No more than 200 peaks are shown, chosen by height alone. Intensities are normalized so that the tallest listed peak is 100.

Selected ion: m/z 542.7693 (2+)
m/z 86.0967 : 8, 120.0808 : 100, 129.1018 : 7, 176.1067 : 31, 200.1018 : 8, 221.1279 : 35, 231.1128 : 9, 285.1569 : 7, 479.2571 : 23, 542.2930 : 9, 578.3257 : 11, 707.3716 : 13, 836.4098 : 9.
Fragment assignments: y4 (479.2571), y5 (578.3257), y6 (707.3716), y7 (836.4098), y1-18 (129.1018), b2-18 (231.1128), a2 (221.1279), int(VGQ) (285.1569), immonium F (120.0808)
ID: FTEEVGQFK
Probability correct: 0.99
Close rivals: none close
Modified residues: none | Elemental formula: C50H73N11O16 | Monoisotopic mass: 1083.5237 Da | Cleavages seen: 4 of 8 | Protein: isoleucine--tRNA ligase (CHLRE_16g651750v5, A8J9F3) | Position in protein: 381-389 | Order not fixed by the main ion series: F1-T2, G6-K9

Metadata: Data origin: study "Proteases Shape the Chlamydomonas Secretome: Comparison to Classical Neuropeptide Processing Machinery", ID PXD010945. The sample material stems from Chlamydomonas reinhardtii. The sample: material: soluble secretome of mating gametes; extract: SDS-PAGE gel slice, tryptic digest. Digestion: trypsin. What were the spectra measured on? Orbitrap Fusion.